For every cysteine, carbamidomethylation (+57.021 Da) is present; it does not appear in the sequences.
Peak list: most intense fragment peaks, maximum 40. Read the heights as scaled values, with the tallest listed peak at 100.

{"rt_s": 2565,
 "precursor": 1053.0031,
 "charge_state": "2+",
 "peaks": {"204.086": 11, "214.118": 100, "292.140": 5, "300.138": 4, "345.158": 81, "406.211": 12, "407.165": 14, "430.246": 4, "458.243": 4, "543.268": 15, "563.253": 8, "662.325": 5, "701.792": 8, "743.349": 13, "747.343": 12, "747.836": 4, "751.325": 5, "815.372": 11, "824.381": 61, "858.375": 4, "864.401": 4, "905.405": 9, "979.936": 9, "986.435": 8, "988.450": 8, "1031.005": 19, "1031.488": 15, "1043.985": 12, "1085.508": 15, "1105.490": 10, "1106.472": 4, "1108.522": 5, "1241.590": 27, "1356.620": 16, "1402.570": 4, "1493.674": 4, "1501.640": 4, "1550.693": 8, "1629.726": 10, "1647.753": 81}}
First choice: VNMIPGHDGVVQDAEHCVK (99%)
Modifications: only the fixed ones
Bonds covered: 14 of 18
From protein: Propionyl-CoA carboxylase alpha chain, mitochondrial (DPMN_138067, A0A9D4JEA1)
Location: 160-178
Taxon: Dreissena polymorpha
Peaks accounted for:
| m/z | ion |
|---|---|
| 406.211 | y3 |
| 543.268 | y4 |
| 743.349 | y6 |
| 858.375 | y7 |
| 986.435 | y8 |
| 1085.508 | y9 |
| 1241.590 | y11 |
| 1356.620 | y12 |
| 1493.674 | y13 |
| 747.343 | y13(2+) |
| 1550.693 | y14 |
| 1647.753 | y15 |
| 824.381 | y15(2+) |
| 214.118 | b2 |
| 345.158 | b3 |
| 458.243 | b4 |
| 864.401 | b8 |
| 979.936 | b18(2+) |
| 1629.726 | y15-H2O |
| 815.372 | y15-H2O(2+) |
| 430.246 | a4 |
| 1043.985 | parent-H2O(2+) |
| 292.140 | int(PGH) |
| 407.165 | int(PGHD) |
| 563.253 | int(PGHDGV) |

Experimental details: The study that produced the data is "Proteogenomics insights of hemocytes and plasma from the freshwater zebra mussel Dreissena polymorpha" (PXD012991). Organism: Dreissena polymorpha. The digestion used trypsin. Tandem mass spectra were obtained on Q Exactive.